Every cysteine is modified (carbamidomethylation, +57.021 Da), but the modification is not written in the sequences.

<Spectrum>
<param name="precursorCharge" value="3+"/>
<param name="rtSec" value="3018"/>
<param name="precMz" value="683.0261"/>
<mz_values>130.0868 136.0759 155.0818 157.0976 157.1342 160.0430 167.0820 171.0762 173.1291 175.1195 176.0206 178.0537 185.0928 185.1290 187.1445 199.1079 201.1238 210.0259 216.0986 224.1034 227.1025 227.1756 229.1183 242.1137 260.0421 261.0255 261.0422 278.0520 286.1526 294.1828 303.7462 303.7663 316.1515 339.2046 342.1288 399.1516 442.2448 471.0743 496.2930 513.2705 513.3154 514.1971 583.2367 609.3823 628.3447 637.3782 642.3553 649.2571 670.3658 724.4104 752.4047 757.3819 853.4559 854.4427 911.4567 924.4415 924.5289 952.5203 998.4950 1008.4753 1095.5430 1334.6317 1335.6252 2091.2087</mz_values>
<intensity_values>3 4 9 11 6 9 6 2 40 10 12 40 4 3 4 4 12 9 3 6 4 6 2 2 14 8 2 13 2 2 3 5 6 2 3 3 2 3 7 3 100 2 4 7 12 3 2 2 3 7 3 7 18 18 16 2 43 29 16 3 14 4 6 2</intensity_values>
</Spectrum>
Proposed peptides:
#1 SLDLGRGPGVPSGPEDPLQR 0.99
Modifications: none
Elemental formula: C87H143N27O30
Theoretical neutral mass: 2046.0494 Da
Explained intensity: 68%
Bond coverage: 12 of 19
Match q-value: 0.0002
From protein: Anion exchange protein (SLC4A1, Q2Z1P9)
Observed mass: 2046.056 Da
Residues the ladder does not order: S1-L2, L4-R6, G7-G9, P17-Q19
Peak annotations:
* 175.12 = y1
* 513.32 = y4
* 628.34 = y5
* 757.38 = y6
* 854.44 = y7
* 911.46 = y8
* 998.50 = y9
* 1095.54 = y10
* 201.12 = b2
* 316.15 = b3
* 642.36 = b6
* 853.46 = b9
* 952.52 = b10
* 286.15 = y2-NH3
* 496.29 = y4-NH3
* 173.13 = a2
* 924.53 = a10
* 155.08 = internal-GP
* 157.10 = internal-GV
* 167.08 = internal-PS-H2O
* 185.09 = internal-PS
* 199.11 = internal-PE-CO
* 224.10 = internal-PSG-H2O
* 227.10 = internal-PE
* 229.12 = internal-LD
* 242.11 = internal-PSG
* 339.20 = internal-PLQ
* 342.13 = internal-PED
* 399.15 = internal-GPED
* 442.24 = internal-DLGR
* 583.24 = internal-PSGPED

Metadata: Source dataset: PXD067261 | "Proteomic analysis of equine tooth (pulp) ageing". Organism: Equus caballus. Recorded for this sample: material: dental pulp of cheek tooth; extract: guanidine hydrochloride extract. The digest was prepared with trypsin. Instrument | Q Exactive HF.